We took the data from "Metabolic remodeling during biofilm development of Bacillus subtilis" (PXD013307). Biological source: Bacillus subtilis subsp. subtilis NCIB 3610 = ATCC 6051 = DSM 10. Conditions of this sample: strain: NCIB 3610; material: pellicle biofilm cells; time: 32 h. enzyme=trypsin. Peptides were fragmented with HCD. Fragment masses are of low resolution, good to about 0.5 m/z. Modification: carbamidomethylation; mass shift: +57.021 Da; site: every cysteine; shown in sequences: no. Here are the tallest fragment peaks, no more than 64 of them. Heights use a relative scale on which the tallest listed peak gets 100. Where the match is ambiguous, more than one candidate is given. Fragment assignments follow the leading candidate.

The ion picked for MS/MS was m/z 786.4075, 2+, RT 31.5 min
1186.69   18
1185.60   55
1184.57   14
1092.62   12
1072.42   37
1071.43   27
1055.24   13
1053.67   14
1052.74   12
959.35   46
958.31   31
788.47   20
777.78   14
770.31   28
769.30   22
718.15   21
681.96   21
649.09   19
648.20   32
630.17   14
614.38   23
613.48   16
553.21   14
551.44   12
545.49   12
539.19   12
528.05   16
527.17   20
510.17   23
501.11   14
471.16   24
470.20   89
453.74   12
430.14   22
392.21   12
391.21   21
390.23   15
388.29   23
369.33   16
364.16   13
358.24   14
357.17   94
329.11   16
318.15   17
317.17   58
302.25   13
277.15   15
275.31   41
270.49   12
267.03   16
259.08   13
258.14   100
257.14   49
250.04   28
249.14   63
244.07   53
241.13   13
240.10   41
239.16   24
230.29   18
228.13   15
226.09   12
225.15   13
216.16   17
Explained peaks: 258.14 is y2-NH3+, 249.14 is a2+, 257.14 is y2-H2O+, 275.31 is y2+, 648.20 is y11++, 958.31 is b8+, 1071.43 is b9+, 388.29 is y3+, 614.38 is y5+, 769.30 is b6-NH3+, 391.21 is b3+, 277.15 is b2+, 1184.57 is b10+
Peptide: YINEHEGDILIQK
Certainty: firm
Next best: -
PTMs: none
Chemical formula: C70H110N18O23
Mass error: +0.8 ppm
Matched intensity: 28%
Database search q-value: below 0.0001
Organism: Bacillus subtilis
Neutral mass: 1570.800 Da
Order taken from the database: Y1-I2, E4-D8, Q12-K13